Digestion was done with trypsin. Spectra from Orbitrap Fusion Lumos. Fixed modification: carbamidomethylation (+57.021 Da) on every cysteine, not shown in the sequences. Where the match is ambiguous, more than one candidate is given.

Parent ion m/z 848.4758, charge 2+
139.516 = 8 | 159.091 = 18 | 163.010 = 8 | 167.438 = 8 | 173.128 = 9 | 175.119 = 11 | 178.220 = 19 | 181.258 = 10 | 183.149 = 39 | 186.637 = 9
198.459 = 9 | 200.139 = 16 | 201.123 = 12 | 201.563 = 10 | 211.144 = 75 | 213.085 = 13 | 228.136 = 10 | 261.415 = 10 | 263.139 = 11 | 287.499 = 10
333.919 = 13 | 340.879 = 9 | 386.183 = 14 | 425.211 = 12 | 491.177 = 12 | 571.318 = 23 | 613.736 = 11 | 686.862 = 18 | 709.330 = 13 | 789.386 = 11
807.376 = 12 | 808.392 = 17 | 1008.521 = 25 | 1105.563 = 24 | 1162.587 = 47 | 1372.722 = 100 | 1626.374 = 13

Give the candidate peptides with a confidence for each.
PLIPLGPTVVQTSMSR
Posterior probability: 0.99

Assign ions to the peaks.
[(173.128, "internal TV-CO"), (175.119, "y1"), (183.149, "a2"), (200.139, "internal VQ-CO"), (201.123, "internal TV"), (211.144, "b2"), (228.136, "internal VQ"), (686.862, "y13++"), (709.330, "y6"), (808.392, "y7"), (1008.521, "y9"), (1105.563, "y10"), (1162.587, "y11"), (1372.722, "y13")]

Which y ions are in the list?
y1, y6, y7, y9, y10, y11 and y13.